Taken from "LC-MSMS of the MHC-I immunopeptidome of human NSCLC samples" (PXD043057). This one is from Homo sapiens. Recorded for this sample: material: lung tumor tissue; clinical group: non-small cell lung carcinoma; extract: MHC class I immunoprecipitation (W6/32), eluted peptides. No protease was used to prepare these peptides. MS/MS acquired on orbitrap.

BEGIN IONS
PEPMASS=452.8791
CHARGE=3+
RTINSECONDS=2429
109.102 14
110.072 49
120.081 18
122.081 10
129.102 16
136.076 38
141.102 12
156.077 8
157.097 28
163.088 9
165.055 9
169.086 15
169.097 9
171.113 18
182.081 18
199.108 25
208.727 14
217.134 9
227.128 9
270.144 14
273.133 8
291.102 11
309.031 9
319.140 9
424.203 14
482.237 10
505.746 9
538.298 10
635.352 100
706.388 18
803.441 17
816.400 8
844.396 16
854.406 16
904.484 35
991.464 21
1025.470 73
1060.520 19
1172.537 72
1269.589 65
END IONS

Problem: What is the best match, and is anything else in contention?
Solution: SPFHERHFHY [99%]

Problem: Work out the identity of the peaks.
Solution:
H immonium: 110.072
F immonium: 120.081
Y immonium: 136.076
a2: 157.097
y1: 182.081
y2: 319.140
y7: 1025.470
y8: 1172.537
y9: 1269.589
Likely co-fragmented peptide: TPAPPTHAL (2+), giving b2 199.108, b3 270.144, y5 538.298, y6 635.352, y7 706.388, y8 803.441